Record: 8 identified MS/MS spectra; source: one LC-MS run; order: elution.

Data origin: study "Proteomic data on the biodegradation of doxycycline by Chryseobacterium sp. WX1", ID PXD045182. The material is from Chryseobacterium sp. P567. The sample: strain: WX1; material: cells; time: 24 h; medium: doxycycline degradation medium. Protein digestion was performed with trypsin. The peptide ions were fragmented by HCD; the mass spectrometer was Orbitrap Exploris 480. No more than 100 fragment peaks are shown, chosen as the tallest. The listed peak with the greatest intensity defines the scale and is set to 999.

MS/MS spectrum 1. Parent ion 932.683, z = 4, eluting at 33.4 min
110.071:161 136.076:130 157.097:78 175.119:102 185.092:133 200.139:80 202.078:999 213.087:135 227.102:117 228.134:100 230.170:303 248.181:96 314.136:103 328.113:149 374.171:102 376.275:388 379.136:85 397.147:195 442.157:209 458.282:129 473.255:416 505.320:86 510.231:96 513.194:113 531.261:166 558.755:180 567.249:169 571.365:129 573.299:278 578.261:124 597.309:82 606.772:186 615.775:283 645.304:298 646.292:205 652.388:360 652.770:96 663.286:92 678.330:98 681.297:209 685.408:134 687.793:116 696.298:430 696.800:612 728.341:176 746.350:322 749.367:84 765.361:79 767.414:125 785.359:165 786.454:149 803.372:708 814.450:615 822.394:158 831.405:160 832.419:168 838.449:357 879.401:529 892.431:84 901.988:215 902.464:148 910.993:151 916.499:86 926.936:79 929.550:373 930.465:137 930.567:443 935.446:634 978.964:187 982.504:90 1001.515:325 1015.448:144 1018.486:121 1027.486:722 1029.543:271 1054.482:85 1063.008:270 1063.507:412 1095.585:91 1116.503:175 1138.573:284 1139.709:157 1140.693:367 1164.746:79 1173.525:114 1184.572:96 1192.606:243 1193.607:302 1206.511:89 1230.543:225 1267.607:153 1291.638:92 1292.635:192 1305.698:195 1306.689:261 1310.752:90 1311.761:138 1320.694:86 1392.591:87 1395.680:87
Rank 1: [TMT6plex]-AGN[Deamidated]GDTGPNTGGMGSVAPSPEFTQEHYADFEK[TMT6plex], probability 95%
Ions assigned: y1 376.275; y2 505.320; y3 652.388; y4 767.414; y5 838.449; y6 1001.515; y7 1138.573; y8 1267.607; y9 1395.680; y11^2 822.394; y13^2 935.446; y14^2 978.964; y15^2 1027.486; y16^2 1063.008; y19^2 1184.572; b3 473.255; b5 645.304; b6 746.350; b7 803.372; y13-17^2 926.936; y15-18^2 1018.486; b6-18 728.341; b7-18 785.359; internal SPE 314.136; internal PEF 374.171; Imm-H 110.071; Imm-Y 136.076; whole tag 230.170; y16^2 M+1 1063.507

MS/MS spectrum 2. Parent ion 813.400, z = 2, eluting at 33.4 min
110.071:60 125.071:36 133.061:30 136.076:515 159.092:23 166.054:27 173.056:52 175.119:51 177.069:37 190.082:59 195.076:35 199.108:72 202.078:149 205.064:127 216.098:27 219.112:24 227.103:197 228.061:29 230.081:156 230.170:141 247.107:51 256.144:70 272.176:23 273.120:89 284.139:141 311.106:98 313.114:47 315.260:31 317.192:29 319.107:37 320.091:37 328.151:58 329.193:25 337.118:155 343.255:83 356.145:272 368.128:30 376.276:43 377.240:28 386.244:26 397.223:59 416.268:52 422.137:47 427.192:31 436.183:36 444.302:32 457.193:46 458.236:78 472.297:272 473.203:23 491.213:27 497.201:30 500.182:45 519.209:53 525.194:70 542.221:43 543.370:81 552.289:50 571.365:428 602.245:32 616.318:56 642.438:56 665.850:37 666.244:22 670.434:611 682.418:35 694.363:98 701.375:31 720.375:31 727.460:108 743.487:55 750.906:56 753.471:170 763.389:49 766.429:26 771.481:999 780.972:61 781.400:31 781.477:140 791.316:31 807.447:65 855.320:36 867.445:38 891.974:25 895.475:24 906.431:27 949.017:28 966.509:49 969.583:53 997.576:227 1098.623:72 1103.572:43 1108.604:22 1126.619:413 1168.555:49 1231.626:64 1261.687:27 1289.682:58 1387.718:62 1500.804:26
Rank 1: [TMT6plex]-LEVVTPEEYM[Oxidation]GN, probability 99%
Ions assigned: y1 133.061; y2 190.082; y3 337.118; y4 500.182; y7 855.320; b1 343.255; b2 472.297; b3 571.365; b4 670.434; b5 771.481; b7 997.576; b8 1126.619; b9 1289.682; y2-17 173.056; y3-64 273.120; y3-18 319.107; y3-17 320.091; y4-64 436.183; y7-64 791.316; b5-18 753.471; b8-18 1108.604; a1 315.260; a2 444.302; a3 543.370; a4 642.438; a5 743.487; a7 969.583; a8 1098.623; a9 1261.687; parent-64^2 781.400; internal M[Oxidation]G-28 177.069; internal TP 199.108; internal M[Oxidation]G 205.064; internal PE 227.103; internal YM[Oxidation] 311.106; internal TPE 328.151; internal PEE 356.145; internal YM[Oxidation]G 368.128; internal TPEE 457.193; internal PEEY 519.209; internal PEEYM[Oxidation] 666.244; Imm-Y 136.076; whole tag 230.170

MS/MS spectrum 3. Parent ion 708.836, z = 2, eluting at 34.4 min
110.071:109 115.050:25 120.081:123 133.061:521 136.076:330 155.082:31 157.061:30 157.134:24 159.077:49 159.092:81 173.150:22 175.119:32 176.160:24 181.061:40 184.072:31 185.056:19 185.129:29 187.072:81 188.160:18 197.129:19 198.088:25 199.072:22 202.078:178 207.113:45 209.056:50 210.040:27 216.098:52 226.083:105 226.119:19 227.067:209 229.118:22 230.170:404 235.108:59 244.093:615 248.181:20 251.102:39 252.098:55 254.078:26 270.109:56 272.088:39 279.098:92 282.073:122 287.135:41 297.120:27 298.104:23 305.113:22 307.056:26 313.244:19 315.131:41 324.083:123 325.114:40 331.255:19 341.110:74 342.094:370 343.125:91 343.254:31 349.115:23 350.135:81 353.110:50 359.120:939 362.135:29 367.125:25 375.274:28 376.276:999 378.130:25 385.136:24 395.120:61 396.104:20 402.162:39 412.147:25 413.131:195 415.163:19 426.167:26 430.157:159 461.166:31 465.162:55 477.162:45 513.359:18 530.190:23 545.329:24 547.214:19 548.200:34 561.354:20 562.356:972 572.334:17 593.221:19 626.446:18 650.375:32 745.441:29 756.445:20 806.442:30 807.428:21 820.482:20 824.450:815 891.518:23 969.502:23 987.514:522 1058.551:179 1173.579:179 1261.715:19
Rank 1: DQDAYDFWK[TMT6plex], probability 99%
Ions assigned: y1 376.276; y2 562.356; y4 824.450; y5 987.514; y6 1058.551; y7 1173.579; b2 244.093; b3 359.120; b4 430.157; b5 593.221; y2-17 545.329; y4-18 806.442; y4-17 807.428; y5-18 969.502; b2-18 226.083; b2-17 227.067; b3-18 341.110; b3-17 342.094; b4-18 412.147; b4-17 413.131; a2 216.098; a4 402.162; internal DA-28 159.077; internal DA 187.072; internal AY-28 207.113; internal AY 235.108; internal YD-28 251.102; internal YD 279.098; internal QDA 315.131; internal DAY 350.135; internal YDF 426.167; internal DAYD 465.162; Imm-F 120.081; Imm-Y 136.076; Imm-W 159.092; whole tag 230.170

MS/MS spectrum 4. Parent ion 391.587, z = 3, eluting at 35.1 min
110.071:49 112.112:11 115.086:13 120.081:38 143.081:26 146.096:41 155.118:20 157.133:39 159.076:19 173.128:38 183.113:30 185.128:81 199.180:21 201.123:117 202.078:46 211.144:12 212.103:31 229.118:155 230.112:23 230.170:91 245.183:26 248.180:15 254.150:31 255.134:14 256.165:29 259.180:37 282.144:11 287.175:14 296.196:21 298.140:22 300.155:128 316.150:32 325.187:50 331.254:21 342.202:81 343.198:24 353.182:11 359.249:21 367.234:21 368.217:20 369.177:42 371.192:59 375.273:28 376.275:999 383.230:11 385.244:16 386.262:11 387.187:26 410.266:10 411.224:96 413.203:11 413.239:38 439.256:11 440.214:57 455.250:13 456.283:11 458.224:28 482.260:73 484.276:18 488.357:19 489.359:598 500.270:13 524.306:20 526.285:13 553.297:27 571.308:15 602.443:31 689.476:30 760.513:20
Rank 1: LDLAASIIK[TMT6plex], probability 99%
Ions assigned: y1 376.275; y2 489.359; y2^2 245.183; y3 602.443; y4 689.476; y5 760.513; b2 229.118; b3 342.202; b4 413.239; b5 484.276; b6 571.308; y1-17 359.249; b6-18 553.297; a2 201.123; a4 385.244; a5 456.283; internal AA-28 115.086; internal AA 143.081; internal LA-28 157.133; internal AS 159.076; internal LA 185.128; internal AAS-18 212.103; internal AAS 230.112; internal LAA 256.165; internal DLA 300.155; internal LAAS 343.198; internal DLAA 371.192; whole tag 230.170

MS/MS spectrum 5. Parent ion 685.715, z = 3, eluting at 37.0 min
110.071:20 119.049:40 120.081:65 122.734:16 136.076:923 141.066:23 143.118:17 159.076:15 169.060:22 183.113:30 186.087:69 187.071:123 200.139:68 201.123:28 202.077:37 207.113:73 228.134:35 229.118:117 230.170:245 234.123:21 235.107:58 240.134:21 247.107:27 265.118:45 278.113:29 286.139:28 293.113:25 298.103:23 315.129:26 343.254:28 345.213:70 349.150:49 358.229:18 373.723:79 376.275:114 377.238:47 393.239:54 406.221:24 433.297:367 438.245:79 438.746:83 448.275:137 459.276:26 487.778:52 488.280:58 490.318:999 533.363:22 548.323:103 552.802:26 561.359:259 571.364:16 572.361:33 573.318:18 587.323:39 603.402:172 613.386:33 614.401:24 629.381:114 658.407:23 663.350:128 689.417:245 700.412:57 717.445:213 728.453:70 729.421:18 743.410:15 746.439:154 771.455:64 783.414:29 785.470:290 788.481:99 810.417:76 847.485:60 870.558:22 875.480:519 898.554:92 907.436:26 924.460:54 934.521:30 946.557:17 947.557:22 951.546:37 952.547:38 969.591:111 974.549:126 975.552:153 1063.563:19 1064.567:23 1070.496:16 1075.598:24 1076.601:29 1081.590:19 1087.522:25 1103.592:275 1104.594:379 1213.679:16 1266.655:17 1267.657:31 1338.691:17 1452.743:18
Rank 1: [TMT6plex]-FALQGEVEYANLGGK[TMT6plex] selected as M+1, probability 99%
Ions assigned: y1 376.275; y2 433.297; y3 490.318; y4 603.402; y5 717.445; y6 788.481; y7 951.546; b1 377.238; b2 448.275; b3 561.359; b4 689.417; b5 746.439; b6 875.480; b7 974.549; b8 1103.592; b9 1266.655; y5-17 700.412; y6-17 771.455; y7-17 934.521; y8-17 1063.563; a3 533.363; a6 847.485; a7 946.557; a8 1075.598; internal GE-28 159.076; internal GE-18 169.060; internal QG 186.087; internal GE 187.071; internal NL-28 200.139; internal EV-28 201.123; internal YA-28 207.113; internal NL 228.134; internal EV 229.118; internal YA 235.107; internal EY-28 265.118; internal GEV 286.139; internal EY 293.113; internal QGE 315.129; internal YAN 349.150; Imm-F 120.081; Imm-Y 136.076; whole tag 230.170; a7 M+1 947.557; y7 M+1 952.547; b7 M+1 975.552; y8-17 M+1 1064.567; a8 M+1 1076.601; b8 M+1 1104.594; b9 M+1 1267.657

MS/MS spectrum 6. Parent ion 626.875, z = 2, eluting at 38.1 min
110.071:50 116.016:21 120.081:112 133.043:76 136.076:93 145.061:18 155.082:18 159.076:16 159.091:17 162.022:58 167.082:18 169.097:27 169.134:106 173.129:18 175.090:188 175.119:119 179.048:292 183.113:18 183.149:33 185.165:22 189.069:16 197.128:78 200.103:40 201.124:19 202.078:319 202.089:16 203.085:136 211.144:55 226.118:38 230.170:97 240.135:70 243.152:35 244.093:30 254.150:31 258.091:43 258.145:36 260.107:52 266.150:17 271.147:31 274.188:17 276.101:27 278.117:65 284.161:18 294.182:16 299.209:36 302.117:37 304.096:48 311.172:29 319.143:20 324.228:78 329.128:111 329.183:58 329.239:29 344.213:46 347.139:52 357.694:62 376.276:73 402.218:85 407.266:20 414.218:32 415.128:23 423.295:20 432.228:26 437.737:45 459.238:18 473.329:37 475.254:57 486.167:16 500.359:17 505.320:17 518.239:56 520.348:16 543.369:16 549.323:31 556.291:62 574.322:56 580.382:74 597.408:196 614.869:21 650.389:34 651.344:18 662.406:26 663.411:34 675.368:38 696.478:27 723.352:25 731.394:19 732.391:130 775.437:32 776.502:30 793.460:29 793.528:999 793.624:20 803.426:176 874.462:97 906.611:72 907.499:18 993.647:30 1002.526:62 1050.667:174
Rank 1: AMGSLPVPLIVR, probability 99%
Ions assigned: y1 175.119; y2 274.188; y4 500.359; y5 597.408; y6 696.478; y7 793.528; y8 906.611; y9 993.647; y10 1050.667; b2 203.085; b3 260.107; b4 347.139; y5-17 580.382; y7-17 776.502; b4-18 329.128; a2 175.090; a4 319.143; internal GSL-18 240.135; internal MGS-18 258.091; internal GSL 258.145; internal MGS 276.101; internal PVP 294.182; internal PLI 324.228; internal LPVP 407.266; internal VPLI 423.295; internal PVPLI 520.348

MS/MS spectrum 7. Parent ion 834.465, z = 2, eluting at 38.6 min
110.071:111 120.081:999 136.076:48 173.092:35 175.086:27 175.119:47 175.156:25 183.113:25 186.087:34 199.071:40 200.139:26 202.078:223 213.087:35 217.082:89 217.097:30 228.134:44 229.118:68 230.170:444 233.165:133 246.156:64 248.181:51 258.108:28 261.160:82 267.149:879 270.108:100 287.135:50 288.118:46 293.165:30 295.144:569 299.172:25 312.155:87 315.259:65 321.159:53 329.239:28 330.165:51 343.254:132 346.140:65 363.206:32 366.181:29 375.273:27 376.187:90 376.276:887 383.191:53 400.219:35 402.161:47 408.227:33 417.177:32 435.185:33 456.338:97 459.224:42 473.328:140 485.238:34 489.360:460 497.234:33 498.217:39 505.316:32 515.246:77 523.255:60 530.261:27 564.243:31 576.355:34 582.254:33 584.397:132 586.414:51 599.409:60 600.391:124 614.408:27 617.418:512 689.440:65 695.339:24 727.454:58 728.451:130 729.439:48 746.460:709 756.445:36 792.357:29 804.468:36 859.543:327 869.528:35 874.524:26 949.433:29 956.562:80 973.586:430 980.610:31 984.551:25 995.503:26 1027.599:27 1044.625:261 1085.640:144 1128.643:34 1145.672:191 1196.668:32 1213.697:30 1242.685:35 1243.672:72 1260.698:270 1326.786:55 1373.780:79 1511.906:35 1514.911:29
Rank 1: FFIDTANLEQIK[TMT6plex], probability 99%
Ions assigned: y1 376.276; y2 489.360; y3 617.418; y4 746.460; y5 859.543; y6 973.586; y7 1044.625; y8 1145.672; y9 1260.698; y10 1373.780; b2 295.144; b3 408.227; b4 523.255; b6 695.339; y3-18 599.409; y3-17 600.391; y4-18 728.451; y4-17 729.439; y6-17 956.562; y7-17 1027.599; y8-17 1128.643; y9-18 1242.685; y9-17 1243.672; b7-17 792.357; a2 267.149; internal TA 173.092; internal AN 186.087; internal DT-18 199.071; internal NL-28 200.139; internal DT 217.082; internal NL 228.134; internal ID 229.118; internal FI-28 233.165; internal EQ 258.108; internal FI 261.160; internal DTA-18 270.108; internal TAN 287.135; internal DTA 288.118; internal ANL 299.172; internal IDT-18 312.155; internal IDT 330.165; internal FID 376.187; internal TANL 400.219; internal DTAN 402.161; internal NLEQ 485.238; Imm-F 120.081; whole tag 230.170

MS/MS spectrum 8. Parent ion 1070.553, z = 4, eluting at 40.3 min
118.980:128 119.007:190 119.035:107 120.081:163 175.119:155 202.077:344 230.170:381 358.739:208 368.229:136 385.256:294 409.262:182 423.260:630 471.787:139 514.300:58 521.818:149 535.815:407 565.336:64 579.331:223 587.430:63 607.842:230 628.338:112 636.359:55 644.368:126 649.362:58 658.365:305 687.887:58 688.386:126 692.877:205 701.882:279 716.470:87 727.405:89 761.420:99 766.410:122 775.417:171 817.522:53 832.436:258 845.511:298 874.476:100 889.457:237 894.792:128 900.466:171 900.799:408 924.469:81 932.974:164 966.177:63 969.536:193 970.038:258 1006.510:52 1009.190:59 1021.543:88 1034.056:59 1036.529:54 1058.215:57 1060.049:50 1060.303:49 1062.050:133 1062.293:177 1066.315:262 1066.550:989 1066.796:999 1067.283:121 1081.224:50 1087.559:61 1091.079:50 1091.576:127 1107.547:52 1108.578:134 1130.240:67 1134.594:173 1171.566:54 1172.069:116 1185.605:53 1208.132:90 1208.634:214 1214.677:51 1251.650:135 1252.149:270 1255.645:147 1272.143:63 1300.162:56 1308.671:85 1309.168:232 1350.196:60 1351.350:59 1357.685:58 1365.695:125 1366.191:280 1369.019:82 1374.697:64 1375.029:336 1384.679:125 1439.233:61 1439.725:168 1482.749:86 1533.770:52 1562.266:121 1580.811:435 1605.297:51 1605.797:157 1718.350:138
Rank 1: [TMT6plex]-K[TMT6plex]EEPQSGTPFNNSFSNEK[TMT6plex]PVEFSFFVNEPTR selected as M+2, probability 85%; else something else, probability 15%
Ions assigned: y1 175.119; b1 587.430; b2 716.470; b2^2 358.739; b3 845.511; b3^2 423.260; b4^2 471.787; b5^2 535.815; b6^2 579.331; b7 1214.677; b7^2 607.842; b8^2 658.365; b8-18^2 649.362; a3 817.522; Imm-F 120.081; whole tag 230.170